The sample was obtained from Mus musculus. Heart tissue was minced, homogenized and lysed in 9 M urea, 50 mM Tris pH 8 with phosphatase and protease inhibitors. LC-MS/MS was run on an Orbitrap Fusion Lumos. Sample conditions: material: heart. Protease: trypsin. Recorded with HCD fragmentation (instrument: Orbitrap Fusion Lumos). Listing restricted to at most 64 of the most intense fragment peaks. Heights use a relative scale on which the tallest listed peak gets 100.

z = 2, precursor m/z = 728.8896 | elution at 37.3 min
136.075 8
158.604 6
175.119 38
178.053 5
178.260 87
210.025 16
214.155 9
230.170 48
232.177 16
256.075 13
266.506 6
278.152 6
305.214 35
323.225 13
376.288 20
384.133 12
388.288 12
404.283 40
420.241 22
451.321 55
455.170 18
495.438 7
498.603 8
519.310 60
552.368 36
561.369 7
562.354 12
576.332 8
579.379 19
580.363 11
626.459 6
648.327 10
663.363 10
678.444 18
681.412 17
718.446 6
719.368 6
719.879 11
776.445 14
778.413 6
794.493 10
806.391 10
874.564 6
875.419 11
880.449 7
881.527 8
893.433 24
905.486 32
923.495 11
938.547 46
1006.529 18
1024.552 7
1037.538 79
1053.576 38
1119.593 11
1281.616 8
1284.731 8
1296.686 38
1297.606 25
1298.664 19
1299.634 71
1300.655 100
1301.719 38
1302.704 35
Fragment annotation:
175.119 → y1
923.495 → y9
1037.538 → y10
420.241 → b1
648.327 → b4
719.368 → b5
806.391 → b6
893.433 → b7
1119.593 → b9
905.486 → y9-H2O
875.419 → b7-H2O
719.879 → precursor-H2O 2+
136.075 → imm. Y
305.214 → cleaved tag
Top hit: (+304.21)-DNGGASSILYR
Confidence in the match: almost certain, 99%
Modified residues: a TMTpro tag on the N-terminus
Molecular formula: C56[13C]7H102N16[15N]2O21
Monoisotopic mass: 1455.7642 Da
Intensity explained: 22%
Backbone bonds with an ion: 8 of 10
Species: Mus musculus